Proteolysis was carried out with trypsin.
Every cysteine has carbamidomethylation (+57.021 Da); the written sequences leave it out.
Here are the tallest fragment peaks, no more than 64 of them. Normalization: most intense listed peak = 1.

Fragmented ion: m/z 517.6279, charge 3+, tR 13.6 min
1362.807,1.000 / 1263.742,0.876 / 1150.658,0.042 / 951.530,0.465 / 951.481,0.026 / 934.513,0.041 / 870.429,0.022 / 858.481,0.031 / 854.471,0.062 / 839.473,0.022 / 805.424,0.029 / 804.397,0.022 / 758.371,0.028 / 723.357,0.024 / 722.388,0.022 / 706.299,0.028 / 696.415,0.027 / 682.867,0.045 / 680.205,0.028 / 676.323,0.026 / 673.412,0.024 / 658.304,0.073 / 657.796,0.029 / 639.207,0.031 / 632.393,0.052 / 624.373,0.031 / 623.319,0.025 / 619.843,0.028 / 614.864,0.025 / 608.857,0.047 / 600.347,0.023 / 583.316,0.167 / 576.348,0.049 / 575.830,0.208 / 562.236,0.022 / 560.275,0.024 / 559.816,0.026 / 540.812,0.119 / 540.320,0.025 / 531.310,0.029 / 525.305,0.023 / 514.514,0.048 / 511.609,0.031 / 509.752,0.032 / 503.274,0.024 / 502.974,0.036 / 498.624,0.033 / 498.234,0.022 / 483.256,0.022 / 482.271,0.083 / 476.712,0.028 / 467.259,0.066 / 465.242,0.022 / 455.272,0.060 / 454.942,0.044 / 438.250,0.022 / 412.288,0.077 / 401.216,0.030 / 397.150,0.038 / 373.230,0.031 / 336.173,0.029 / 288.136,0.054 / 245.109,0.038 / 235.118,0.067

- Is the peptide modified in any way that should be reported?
  No.

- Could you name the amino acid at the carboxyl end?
  K, lysine.

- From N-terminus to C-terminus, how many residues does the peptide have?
  A total of 15 residues.

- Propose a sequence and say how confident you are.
  GMVLAKPGTITPHTK
Reliability: confident
Other possibilities: none in contention

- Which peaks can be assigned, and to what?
  y4 = 482.271 | y5 = 583.316 | y6 = 696.415 | y8 = 854.471 | y9 = 951.530 | y10++ = 540.320 | y11 = 1150.658 | y11++ = 575.830 | y12 = 1263.742 | y13 = 1362.807 | y13+++ = 454.942 | y14+++ = 498.624 | b3 = 288.136 | b4 = 401.216 | b6 = 600.347 | y4-NH3 = 465.242 | y9-NH3 = 934.513 | y9-H2O++ = 467.259 | y10-H2O++ = 531.310 | PH internal = 235.118 | VLAK internal = 412.288 | y13+++ M+1 = 455.272